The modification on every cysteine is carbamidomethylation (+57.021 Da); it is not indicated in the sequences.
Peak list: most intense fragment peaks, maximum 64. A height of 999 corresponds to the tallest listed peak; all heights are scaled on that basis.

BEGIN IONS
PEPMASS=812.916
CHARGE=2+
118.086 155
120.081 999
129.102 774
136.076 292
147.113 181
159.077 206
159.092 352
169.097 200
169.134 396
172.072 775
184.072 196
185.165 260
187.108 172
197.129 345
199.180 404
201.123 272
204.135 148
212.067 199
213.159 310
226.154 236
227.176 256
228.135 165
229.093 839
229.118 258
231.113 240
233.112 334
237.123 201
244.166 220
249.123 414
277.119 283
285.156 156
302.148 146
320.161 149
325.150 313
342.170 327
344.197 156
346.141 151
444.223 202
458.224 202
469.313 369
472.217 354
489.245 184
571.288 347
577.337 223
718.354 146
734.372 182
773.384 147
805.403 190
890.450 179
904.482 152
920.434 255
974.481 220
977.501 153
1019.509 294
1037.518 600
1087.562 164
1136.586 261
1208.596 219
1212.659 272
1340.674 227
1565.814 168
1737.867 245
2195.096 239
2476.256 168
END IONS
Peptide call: GNIGFVFTKEDLADV (prob. 98%)
Modified residues: none; Theoretical neutral mass: 1623.8144 Da; Explained intensity: 31%; Cleavages seen: 8 of 14; Source protein: 60S acidic ribosomal protein P0 (NEMVEDRAFT_v1g237425, A7SQ36); Organism: Nematostella vectensis; Precursor neutral mass: 1623.817 Da; Order not fixed by the main ion series: G1-N2, G4-F5, T8-D11, L12-A13
Peaks accounted for: 118.086: y1, 120.081: imm F, 172.072: b2, 233.112: y2, 285.156: b3, 325.150: b4-NH3, 472.217: b5-NH3, 489.245: b5, 571.288: b6-NH3, 718.354: b7-NH3, 890.450: y8, 1019.509: y9-H2O, 1037.518: y9, 1136.586: y10, 1208.596: b11, 1340.674: y12

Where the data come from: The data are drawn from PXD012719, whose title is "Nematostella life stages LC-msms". The sample was prepared from Nematostella vectensis. Proteolysis: trypsin. Acquired on Q Exactive. Multiply charged fragments may be listed at their singly charged m/z, since the data were charge-deconvoluted.